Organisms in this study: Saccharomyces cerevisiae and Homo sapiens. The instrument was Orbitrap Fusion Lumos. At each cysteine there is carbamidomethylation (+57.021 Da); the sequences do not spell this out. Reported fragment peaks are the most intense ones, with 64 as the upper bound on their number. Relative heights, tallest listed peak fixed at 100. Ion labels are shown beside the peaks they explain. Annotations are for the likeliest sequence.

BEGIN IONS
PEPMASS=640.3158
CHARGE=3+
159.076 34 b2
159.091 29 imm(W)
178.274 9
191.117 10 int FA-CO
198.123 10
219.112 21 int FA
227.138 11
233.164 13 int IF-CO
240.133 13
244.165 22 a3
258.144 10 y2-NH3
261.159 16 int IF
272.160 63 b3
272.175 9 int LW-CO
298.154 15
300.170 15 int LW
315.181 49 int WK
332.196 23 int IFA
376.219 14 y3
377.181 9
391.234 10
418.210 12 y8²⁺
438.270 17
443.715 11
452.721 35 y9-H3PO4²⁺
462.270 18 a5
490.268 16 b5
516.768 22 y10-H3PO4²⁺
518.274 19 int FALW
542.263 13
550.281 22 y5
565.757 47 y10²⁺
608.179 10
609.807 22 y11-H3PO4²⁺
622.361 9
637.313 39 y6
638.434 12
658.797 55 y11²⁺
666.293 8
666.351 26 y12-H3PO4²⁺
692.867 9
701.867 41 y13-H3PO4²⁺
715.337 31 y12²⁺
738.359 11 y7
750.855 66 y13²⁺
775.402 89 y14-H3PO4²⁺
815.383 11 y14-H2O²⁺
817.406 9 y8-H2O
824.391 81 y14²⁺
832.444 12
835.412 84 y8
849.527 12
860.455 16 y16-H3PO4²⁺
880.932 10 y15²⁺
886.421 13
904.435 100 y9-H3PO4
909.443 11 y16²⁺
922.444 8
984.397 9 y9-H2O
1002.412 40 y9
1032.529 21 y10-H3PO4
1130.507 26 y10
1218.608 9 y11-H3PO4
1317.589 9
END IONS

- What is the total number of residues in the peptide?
  Residue count: 17.

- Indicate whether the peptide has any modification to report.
  Yes, namely phosphorylation on S9.

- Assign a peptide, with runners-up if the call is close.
  TGIFALWKS[Phospho]PTSSSTQK (99%)